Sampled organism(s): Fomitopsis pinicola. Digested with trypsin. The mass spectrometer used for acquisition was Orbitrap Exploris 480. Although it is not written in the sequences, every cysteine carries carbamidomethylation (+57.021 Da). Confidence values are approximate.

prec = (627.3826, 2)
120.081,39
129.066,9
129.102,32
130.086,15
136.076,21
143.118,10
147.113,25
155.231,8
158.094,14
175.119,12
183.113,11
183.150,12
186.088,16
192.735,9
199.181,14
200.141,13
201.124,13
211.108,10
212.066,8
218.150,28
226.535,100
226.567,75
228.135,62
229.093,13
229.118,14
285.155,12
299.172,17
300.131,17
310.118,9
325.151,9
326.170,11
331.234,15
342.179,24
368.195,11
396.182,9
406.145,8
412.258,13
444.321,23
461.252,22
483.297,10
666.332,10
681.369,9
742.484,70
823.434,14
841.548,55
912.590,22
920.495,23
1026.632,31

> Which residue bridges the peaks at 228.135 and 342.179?
The separation is 114.044, consistent with asparagine (N) at residue mass 114.043.

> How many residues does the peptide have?
12 residues long.

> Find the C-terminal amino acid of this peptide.
K, that is, lysine.

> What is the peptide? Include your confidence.
INNAVGQILLAK (confidence 99%)

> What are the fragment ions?
129.10,y1-H2O+
130.09,y1-NH3+
147.11,y1+
158.09,NA-CO internal
186.09,NA internal
200.14,a2+
201.12,y2-NH3+
211.11,b2-NH3+
218.15,y2+
228.14,b2+
229.09,NN internal
285.16,NAV internal
299.17,GQI internal
300.13,NNA internal
325.15,b3-NH3+
331.23,y3+
342.18,b3+
412.26,GQIL internal
444.32,y4+
742.48,y7+
841.55,y8+
912.59,y9+
1026.63,y10+

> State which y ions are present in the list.
y1, y2, y3, y4, y7, y8, y9 and y10.

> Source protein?
Tryptophan synthase (FOMPIDRAFT_1022172, S8G197, Fomitopsis schrenkii), residues 325 to 336.